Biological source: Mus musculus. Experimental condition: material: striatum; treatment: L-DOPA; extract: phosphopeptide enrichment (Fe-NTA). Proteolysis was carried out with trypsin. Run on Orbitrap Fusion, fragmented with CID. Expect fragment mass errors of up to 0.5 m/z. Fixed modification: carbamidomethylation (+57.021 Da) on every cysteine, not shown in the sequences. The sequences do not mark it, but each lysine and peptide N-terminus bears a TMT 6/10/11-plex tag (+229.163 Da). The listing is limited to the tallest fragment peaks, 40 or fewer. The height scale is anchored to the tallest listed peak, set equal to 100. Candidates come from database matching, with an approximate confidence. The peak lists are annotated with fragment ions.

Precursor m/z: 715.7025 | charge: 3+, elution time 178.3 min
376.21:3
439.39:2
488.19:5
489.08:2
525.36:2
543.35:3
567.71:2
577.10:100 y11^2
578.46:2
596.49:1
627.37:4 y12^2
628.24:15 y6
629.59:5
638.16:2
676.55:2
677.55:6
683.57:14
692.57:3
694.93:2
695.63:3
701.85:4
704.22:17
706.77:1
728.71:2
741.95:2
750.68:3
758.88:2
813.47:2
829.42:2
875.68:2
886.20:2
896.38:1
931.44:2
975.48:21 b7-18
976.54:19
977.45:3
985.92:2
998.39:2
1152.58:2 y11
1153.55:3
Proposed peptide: LAIS[Phospho]PTTPGPSWPGDALR (confidence 85%)
Mods: phosphorylation on S4
Chemical formula: C91[13C]4H151N23[15N]O30P
Calculated mass: 2144.0870 Da
Error: -0.6 ppm
Explained intensity: 53%
Bond coverage: 3 of 17
Protein: Neurochondrin (Ncdn, Q9Z0E0)
Neutral mass: 2144.086 Da
Order not shown by the fragments: L1-T6, P8-W12, P13-R18